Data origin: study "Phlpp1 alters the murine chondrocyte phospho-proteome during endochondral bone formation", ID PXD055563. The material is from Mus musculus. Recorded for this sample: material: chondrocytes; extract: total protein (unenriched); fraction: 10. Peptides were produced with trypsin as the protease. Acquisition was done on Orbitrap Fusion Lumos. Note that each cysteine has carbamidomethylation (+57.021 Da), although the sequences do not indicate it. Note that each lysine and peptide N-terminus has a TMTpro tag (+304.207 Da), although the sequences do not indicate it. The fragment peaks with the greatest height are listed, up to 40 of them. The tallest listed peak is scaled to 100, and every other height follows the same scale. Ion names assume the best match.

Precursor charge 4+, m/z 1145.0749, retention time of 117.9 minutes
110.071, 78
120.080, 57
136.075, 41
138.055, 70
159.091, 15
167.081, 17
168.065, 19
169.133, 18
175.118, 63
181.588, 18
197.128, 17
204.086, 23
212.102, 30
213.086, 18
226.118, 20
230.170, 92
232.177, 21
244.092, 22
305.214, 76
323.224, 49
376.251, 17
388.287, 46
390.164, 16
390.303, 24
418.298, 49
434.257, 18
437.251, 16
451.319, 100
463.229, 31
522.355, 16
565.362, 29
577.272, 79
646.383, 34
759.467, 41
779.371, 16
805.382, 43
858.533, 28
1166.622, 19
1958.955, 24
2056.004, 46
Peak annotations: y1 +R = 175.118; y3 +VY = 437.251; y14 = 1958.955; y15 +P = 2056.004; b4 = 646.383; b5 +L = 759.467; b6 +V = 858.533; Imm-Y = 136.075; tag ion = 305.214
Peptide candidates:
#1 GVNALVSDAMQDDLQDGVLYLPPCYADAAKPEDVYR (about even)